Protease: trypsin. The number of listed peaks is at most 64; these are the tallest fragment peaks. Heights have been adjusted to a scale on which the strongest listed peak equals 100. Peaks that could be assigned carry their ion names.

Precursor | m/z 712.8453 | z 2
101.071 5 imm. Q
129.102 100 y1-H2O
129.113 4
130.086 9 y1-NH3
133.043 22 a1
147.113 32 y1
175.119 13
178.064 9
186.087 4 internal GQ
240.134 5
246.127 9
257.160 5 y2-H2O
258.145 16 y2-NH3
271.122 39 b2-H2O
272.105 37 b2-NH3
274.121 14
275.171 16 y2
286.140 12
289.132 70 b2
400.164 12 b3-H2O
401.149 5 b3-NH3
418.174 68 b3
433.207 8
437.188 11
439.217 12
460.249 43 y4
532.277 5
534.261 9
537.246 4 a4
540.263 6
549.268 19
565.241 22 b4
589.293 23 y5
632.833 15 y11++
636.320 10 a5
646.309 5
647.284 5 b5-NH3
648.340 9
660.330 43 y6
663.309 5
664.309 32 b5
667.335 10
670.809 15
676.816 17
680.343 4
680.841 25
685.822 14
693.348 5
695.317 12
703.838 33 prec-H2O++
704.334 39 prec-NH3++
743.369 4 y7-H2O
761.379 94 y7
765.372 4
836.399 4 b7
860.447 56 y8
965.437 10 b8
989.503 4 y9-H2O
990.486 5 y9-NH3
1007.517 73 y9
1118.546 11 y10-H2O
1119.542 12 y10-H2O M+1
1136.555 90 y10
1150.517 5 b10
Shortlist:
  C(+57.02)KEFVTAEGQQK - near certain
Mods: carbamidomethylation on C1
Molecular formula: C60H97N17O21S
Intensity explained: 81%
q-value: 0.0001
Neutral mass: 1423.676 Da